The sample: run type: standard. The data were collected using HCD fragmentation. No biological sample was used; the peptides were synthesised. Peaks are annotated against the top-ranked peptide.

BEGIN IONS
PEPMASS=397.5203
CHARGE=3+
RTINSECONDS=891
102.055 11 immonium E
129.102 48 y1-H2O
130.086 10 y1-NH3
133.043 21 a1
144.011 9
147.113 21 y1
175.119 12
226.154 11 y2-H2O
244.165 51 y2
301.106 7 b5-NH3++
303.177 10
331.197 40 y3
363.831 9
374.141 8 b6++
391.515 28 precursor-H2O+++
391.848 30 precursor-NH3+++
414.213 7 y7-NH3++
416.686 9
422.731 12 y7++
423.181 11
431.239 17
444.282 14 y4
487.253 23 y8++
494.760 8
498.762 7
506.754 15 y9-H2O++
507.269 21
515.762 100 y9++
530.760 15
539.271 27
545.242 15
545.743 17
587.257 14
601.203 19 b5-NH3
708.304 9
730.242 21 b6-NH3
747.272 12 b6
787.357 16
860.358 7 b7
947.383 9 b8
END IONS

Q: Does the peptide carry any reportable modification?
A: Yes. On the peptide: carbamidomethylation on C1.

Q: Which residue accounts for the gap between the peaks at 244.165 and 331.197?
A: gap=87.032; residue=serine (S); residue mass=87.032

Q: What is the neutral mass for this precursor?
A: With 1.00728 as the proton mass, (m/z − 1.00728) × 3 = 1189.539 Da.

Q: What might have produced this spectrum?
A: C[Carbamidomethyl]GERDELSPK (confidence 99%)

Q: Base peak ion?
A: The ion observed at m/z 515.762 is y9++. It represents the last 9 residues (GERDELSPK), charge 2+.

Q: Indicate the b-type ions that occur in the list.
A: b6, b7 and b8.

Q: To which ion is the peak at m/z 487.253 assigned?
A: The peak at m/z 487.253 is the ion y8++, which here means the last 8 residues (ERDELSPK), charge 2+.